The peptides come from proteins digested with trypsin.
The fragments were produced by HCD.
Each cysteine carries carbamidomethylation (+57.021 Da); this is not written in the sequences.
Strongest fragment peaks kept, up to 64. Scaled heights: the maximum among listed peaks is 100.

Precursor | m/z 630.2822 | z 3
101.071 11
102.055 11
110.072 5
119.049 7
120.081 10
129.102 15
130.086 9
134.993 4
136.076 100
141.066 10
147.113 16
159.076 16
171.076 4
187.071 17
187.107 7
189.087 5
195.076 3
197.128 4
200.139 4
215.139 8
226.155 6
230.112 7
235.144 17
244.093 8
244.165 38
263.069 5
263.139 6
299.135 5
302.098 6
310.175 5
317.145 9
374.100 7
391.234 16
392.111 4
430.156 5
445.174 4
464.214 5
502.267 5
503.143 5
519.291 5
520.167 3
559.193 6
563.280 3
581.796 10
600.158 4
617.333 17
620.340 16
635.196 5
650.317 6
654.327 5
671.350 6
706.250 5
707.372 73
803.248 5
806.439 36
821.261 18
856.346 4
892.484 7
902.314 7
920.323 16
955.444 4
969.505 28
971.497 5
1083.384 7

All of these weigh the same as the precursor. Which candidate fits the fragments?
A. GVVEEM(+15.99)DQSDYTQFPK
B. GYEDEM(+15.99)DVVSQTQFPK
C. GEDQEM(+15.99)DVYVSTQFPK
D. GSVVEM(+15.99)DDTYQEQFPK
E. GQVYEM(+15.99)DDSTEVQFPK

Option: C; peptide: GEDQEM(+15.99)DVYVSTQFPK.

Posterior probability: 0.99
Matched peaks:
147.113 → y1
244.165 → y2
391.234 → y3
519.291 → y4
620.340 → y5
707.372 → y6
806.439 → y7
969.505 → y8
187.071 → b2
302.098 → b3
430.156 → b4
559.193 → b5
821.261 → b7
920.323 → b8
1083.384 → b9
129.102 → y1-H2O
130.086 → y1-NH3
226.155 → y2-H2O
502.267 → y4-NH3
803.248 → b7-H2O
902.314 → b8-H2O
159.076 → a2
171.076 → internal-ST-H2O
187.107 → internal-VS
189.087 → internal-ST
230.112 → internal-TQ
235.144 → internal-VY-CO
244.093 → internal-DQ
263.069 → internal-M(+15.99)D
263.139 → internal-VY
299.135 → internal-STQ-H2O
317.145 → internal-STQ
374.100 → internal-EM(+15.99)D-H2O
392.111 → internal-EM(+15.99)D
464.214 → internal-STQF
520.167 → internal-DQEM(+15.99)
101.071 → immonium Q
102.055 → immonium E
120.081 → immonium F
136.076 → immonium Y